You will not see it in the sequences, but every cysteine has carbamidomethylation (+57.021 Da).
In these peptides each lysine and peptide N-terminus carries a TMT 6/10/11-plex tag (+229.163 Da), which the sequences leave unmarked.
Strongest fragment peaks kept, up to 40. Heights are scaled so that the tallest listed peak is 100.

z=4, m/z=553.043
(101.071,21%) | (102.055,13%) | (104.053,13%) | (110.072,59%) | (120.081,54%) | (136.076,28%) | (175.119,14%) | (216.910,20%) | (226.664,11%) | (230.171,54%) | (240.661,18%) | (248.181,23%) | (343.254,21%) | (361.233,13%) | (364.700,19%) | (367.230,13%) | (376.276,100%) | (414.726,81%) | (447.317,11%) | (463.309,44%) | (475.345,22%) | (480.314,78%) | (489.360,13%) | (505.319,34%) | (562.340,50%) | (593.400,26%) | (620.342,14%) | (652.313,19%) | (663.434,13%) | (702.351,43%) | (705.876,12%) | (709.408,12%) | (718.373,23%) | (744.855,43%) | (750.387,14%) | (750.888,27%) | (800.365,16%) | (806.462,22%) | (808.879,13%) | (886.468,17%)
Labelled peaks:
y1 376.276
b2 480.314
Imm-H 110.072
intact tag 230.171
Imm-F 120.081
y3 562.340
y11++ 744.855
b10++ 702.351
y2 505.319
b3 593.400
y5 806.462
b1 343.254
Imm-Q 101.071
y9++ 652.313
b2++ 240.661
y12-NH3++ 800.365
b4++ 361.233
Imm-M 104.053
Imm-E 102.055
y12++ 808.879
y4 709.408
Putative peptide: LHLQGQTMQDPFGEK + a sodium ion in place of a proton (+21.982 Da) (site open) [0.90]
Protein's organism: Rattus norvegicus
Precursor neutral mass: 2208.143 Da

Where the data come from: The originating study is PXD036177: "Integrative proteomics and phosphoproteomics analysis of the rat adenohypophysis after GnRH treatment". Organism of origin: Rattus norvegicus. Enzyme: trypsin. Instrument used: Q Exactive HF. Fragmentation used: HCD.